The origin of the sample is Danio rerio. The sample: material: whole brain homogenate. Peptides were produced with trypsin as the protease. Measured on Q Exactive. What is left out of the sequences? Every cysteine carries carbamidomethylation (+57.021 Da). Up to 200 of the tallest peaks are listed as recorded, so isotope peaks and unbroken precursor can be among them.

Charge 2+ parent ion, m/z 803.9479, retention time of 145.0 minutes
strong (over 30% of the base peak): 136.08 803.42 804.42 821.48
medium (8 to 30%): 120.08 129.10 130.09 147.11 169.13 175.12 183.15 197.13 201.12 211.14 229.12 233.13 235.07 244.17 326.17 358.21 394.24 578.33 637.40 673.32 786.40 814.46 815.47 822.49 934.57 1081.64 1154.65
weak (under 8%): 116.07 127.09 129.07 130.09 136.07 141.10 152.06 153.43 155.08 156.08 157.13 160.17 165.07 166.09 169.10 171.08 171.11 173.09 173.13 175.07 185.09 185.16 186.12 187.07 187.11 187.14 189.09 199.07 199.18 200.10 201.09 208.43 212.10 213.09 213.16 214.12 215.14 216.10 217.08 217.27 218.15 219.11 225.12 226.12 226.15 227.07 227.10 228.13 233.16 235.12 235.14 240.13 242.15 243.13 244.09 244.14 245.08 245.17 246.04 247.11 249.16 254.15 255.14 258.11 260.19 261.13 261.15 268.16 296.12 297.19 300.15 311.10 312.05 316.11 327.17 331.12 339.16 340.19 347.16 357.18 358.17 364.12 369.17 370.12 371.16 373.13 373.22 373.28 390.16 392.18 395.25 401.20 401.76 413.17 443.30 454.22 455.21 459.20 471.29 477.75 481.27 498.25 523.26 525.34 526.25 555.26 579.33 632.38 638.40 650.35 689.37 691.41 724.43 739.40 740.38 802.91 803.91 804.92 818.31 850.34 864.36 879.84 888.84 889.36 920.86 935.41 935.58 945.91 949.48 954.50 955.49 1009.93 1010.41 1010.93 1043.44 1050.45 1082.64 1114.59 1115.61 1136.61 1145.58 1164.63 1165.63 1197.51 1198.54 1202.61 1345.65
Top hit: AEDPLFLPSPPAKPK - 99%
PTMs: none
Formula: C76H119N17O21
Calculated monoisotopic mass: 1605.8766 Da
Intensity explained: 31%
Bonds covered: 11 of 14
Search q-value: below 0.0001
Precursor neutral mass: 1605.881 Da
Residues whose order the peaks leave open: A1-E2, A12-K13
Annotated peaks: 120.08 imm F, 129.10 y1-H2O, 130.09 y1-NH3, 147.11 y1, 173.09 a2, 201.09 b2, 226.15 y2-H2O, 244.17 y2, 245.17 y2 iso1, 316.11 b3, 326.17 int. DPL, 358.21 int. PLF, 394.24 int. PPAK, 395.25 int. PPAK iso1, 413.17 b4, 443.30 y4, 455.21 int. EDPL, 498.25 a5, 526.25 b5, 578.33 int. PSPPAK, 579.33 int. PSPPAK iso1, 637.40 y6, 673.32 b6, 724.43 y7, 786.40 b7, 821.48 y8, 822.49 y8 iso1, 934.57 y9, 935.58 y9 iso1, 1081.64 y10, 1082.64 y10 iso1